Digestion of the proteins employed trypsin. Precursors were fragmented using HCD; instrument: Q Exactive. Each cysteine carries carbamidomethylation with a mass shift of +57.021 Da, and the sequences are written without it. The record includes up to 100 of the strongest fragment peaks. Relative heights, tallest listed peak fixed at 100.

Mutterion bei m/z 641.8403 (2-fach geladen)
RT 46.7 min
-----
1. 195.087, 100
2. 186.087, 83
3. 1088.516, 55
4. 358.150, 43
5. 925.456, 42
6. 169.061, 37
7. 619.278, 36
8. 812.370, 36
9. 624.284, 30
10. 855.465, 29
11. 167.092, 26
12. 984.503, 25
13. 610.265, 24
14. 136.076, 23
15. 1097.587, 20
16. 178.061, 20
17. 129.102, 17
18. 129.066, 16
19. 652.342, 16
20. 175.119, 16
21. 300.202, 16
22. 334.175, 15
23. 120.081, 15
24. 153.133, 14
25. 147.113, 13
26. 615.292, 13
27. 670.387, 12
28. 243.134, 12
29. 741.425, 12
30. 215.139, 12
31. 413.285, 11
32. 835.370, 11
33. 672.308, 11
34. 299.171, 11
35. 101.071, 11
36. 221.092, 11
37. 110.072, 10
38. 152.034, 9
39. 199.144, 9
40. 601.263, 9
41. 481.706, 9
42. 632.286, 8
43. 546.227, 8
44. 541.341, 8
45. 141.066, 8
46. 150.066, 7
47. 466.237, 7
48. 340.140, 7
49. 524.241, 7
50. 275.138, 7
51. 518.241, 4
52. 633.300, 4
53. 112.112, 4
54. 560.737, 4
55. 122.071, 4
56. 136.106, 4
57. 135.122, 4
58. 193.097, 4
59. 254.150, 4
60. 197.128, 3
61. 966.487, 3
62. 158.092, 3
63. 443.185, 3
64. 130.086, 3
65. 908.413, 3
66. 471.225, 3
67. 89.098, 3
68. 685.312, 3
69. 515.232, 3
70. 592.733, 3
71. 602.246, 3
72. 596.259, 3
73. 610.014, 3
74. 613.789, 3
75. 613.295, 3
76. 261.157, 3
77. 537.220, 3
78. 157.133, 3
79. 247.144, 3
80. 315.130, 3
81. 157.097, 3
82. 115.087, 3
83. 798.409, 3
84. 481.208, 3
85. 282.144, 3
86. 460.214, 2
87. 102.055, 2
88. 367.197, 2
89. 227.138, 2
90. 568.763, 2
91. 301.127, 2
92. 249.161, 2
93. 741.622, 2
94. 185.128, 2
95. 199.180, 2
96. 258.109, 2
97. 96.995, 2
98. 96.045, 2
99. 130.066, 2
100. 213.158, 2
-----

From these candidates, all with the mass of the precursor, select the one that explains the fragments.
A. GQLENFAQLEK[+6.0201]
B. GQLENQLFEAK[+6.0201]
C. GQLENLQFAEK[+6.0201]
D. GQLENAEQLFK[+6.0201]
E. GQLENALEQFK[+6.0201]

Answer: D
Tally of matched b and y ions: 7 for A, 7 for B, 7 for C, 12 for D and 10 for E.

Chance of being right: 99%
Ions assigned: 101.071 Q immonium, 102.055 E immonium, 120.081 F immonium, 135.122 y1-H2O, 136.106 y1-NH3, 153.133 y1, 158.092 a2, 169.061 b2-NH3, 186.087 b2, 282.144 b3-NH3, 299.171 b3, 300.202 y2, 315.130 ENA internal, 413.285 y3, 443.185 NAEQ internal, 524.241 b5-H2O, 541.341 y4, 596.259 b6-NH3, 613.295 b6, 670.387 y5, 741.425 y6, 855.465 y7, 966.487 y8-H2O, 984.503 y8, 1097.587 y9